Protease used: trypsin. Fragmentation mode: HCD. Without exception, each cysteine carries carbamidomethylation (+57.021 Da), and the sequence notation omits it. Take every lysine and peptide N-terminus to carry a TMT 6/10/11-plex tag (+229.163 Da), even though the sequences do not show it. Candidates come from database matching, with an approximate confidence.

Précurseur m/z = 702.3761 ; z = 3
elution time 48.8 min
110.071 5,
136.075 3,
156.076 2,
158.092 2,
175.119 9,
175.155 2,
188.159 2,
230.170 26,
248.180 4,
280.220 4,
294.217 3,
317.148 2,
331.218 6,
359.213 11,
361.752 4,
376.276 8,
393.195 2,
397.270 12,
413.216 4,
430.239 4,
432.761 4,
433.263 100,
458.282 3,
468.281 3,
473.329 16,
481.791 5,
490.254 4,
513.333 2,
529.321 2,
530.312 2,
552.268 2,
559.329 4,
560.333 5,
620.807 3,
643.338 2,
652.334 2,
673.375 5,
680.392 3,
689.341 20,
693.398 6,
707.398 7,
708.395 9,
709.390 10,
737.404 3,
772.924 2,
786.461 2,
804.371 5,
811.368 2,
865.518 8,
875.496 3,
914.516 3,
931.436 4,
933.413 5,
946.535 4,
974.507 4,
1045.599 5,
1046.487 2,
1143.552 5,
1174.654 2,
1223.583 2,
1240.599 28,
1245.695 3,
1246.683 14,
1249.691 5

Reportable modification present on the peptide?
Negative.

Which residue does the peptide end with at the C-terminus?
R, that is, arginine.

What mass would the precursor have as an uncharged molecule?
2104.106 Da, i.e. (m/z − 1.00728) × 3.

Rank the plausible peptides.
KYDPPLEDGAMPSAR
Est. probability: 0.99

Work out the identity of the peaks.
136.075 is imm(Y), 158.092 is y(1)-NH3, 175.119 is y(1), 230.170 is cleaved tag, 294.217 is b(1)++, 413.216 is y(4)-NH3, 430.239 is y(4), 433.263 is b(3)++, 481.791 is b(4)++, 530.312 is b(5)++, 552.268 is internal PPLED, 620.807 is y(12)++, 689.341 is y(7), 737.404 is b(9)++, 772.924 is b(10)++, 804.371 is y(8), 865.518 is b(3), 933.413 is y(9), 1046.487 is y(10), 1143.552 is y(11), 1223.583 is y(12)-NH3, 1240.599 is y(12)